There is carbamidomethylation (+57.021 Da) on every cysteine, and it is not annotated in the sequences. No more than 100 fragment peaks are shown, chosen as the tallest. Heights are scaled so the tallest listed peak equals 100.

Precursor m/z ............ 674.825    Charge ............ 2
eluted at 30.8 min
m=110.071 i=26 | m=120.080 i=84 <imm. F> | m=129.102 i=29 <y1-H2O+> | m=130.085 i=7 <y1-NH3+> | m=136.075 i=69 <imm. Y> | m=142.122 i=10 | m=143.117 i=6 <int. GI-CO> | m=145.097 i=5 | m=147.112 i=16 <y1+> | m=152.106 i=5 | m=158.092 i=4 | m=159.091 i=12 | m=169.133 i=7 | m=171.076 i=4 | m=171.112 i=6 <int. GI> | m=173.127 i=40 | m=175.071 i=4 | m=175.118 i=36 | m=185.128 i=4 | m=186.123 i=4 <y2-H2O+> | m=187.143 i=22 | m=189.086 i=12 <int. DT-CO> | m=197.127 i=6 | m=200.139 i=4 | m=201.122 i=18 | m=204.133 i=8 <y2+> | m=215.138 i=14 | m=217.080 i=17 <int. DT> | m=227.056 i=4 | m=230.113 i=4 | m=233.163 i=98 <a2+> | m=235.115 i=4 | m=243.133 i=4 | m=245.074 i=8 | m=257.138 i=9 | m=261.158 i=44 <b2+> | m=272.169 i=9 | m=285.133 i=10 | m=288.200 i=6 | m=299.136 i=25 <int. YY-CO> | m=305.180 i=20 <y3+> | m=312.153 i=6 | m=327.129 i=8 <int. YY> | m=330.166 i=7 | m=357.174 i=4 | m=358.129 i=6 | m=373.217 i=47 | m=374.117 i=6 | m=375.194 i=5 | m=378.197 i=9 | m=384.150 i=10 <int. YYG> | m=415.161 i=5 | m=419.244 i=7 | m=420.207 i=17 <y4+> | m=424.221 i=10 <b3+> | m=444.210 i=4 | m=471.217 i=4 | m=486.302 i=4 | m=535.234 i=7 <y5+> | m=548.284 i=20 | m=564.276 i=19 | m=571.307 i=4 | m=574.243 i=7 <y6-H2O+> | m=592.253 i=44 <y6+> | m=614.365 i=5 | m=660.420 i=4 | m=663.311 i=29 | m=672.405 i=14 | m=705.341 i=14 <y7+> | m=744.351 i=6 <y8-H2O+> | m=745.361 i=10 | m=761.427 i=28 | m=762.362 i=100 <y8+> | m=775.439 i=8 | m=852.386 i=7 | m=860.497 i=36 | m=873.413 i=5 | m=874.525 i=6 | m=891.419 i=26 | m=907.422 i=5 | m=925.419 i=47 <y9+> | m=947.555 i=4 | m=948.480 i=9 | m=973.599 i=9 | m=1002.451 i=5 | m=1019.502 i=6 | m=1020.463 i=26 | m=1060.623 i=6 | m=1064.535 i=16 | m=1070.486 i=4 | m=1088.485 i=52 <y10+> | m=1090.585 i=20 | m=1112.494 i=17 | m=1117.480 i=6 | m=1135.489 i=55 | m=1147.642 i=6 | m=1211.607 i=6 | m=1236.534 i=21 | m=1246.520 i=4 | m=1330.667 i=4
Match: FIYYGIGDDTGK (confident, 99%)
Chemical formula: C63H89N13O20; Intensity explained: 48%; Organism: Mus musculus; Neutral mass: 1347.635 Da

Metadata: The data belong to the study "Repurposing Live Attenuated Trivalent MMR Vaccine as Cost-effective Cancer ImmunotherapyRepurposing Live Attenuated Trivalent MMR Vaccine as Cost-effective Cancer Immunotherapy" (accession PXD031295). Organism: Mus musculus. Proteolytic enzyme: trypsin. The instrument used was Orbitrap Exploris 480.